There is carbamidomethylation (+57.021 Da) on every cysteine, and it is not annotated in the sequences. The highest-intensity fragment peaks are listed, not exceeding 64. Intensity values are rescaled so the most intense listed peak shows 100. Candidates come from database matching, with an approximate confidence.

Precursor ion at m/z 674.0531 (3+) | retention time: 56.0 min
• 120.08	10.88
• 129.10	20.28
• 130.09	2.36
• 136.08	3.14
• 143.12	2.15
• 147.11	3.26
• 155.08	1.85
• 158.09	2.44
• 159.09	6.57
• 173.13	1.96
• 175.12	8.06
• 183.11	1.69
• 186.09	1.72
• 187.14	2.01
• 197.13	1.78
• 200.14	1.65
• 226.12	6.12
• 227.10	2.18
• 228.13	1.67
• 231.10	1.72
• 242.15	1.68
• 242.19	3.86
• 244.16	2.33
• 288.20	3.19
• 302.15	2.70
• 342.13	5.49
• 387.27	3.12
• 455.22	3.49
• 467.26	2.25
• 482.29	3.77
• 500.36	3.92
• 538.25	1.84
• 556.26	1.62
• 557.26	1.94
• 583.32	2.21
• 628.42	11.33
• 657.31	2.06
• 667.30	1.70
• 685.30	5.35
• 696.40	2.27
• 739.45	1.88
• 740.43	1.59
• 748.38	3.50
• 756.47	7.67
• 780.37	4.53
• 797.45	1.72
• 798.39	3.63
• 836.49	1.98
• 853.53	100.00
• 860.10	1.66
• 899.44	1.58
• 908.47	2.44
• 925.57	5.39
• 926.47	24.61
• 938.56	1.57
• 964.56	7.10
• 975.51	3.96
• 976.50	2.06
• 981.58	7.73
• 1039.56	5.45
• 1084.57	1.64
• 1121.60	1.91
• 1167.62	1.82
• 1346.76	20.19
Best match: LKPEDITQ[+0.9840]IQPQQLVLR (99%)
Modified residues: deamidation on Q8
Formula: C90H154N24O28
Calculated monoisotopic mass: 2019.1364 Da
Mass error: +0.5 ppm
Bonds covered: 13 of 16
Neutral mass: 2019.137 Da
Residues the ladder does not order: L1-K2, P3-D5
Fragment ions:
175.12 y1
288.20 y2
387.27 y3
500.36 y4
628.42 y5
756.47 y6
853.53 y7
981.58 y8
242.19 b2
583.32 b5
696.40 b6
797.45 b7
926.47 b8
1039.56 b9
1167.62 b10
158.09 y1-NH3
739.45 y6-NH3
836.49 y7-NH3
964.56 y8-NH3
908.47 b8-H2O
226.12 QP internal
227.10 PE internal
231.10 TQ[+0.9840] internal
242.15 IQ internal
342.13 PED internal
455.22 PEDI internal
467.26 IQPQ internal
556.26 PEDIT internal
685.30 PEDITQ[+0.9840] internal

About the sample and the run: In terms of species, the sample is from Homo sapiens. The study compares the glomerular proteome of two forms of C3 glomerulopathy, dense deposit disease and C3 glomerulonephritis, to explain why deposits appear dense only in dense deposit disease. Glomeruli were laser-microdissected from kidney biopsies of patient cases and controls and analysed by label-free LC-MS/MS. The sample: material: laser-microdissected glomeruli (FFPE kidney biopsy). Protein cleavage by trypsin.